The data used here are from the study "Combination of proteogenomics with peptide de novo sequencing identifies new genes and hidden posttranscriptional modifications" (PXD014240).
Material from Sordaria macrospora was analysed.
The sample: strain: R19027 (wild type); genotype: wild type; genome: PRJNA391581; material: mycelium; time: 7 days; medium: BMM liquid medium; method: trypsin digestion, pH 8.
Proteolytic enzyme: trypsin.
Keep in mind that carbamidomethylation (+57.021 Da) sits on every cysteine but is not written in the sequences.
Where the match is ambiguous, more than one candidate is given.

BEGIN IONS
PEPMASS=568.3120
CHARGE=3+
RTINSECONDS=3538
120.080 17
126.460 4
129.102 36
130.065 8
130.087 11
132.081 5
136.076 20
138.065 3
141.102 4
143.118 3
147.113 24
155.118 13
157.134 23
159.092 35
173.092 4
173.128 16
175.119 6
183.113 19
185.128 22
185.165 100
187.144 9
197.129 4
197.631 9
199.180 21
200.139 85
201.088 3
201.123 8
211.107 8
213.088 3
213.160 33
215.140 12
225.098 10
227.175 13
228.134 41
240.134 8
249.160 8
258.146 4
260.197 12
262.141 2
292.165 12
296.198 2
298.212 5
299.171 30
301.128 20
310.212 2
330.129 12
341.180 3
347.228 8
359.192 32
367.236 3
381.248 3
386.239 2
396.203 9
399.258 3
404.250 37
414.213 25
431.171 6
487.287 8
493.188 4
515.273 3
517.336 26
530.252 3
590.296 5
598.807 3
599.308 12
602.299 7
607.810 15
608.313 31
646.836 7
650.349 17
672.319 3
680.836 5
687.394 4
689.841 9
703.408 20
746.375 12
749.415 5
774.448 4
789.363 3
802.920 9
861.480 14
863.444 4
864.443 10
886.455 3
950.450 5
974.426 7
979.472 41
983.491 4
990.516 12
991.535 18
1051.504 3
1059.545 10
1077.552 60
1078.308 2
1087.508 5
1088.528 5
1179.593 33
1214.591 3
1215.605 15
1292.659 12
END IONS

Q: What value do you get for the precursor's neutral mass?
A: 1701.914 Da [(m/z − 1.00728) × 3].

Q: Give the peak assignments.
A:
| m/z | ion |
|---|---|
| 147.11 | y(1) |
| 260.20 | y(2) |
| 347.23 | y(3) |
| 404.25 | y(4) |
| 517.34 | y(5) |
| 703.41 | y(6) |
| 774.45 | y(7) |
| 861.48 | y(8) |
| 990.52 | y(9) |
| 1077.55 | y(10) |
| 607.81 | y(11)²⁺ |
| 213.16 | b(2) |
| 650.35 | b(11)²⁺ |
| 129.10 | y(1)-H2O |
| 130.09 | y(1)-NH3 |
| 386.24 | y(4)-H2O |
| 1059.55 | y(10)-H2O |
| 598.81 | y(11)-H2O²⁺ |
| 599.31 | y(11)-NH3²⁺ |
| 680.84 | y(12)-NH3²⁺ |
| 185.17 | a(2) |
| 240.13 | LGS-H2O internal |
| 258.15 | LGS internal |
| 414.21 | LYH internal |
| 136.08 | immonium Y |
| 159.09 | immonium W |

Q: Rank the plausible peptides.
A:
- VLLYHSESAWLGSLK - 0.99
Looks chimeric with: NLAILTVDDVYKPDK/3 at m/z 568.65, with b(2) 228.13, y(2) 262.14, b(3) 299.17, y(3) 359.19, y(4) 487.29, y(6) 749.42, y(7) 864.44, y(8) 979.47, y(10) 1179.59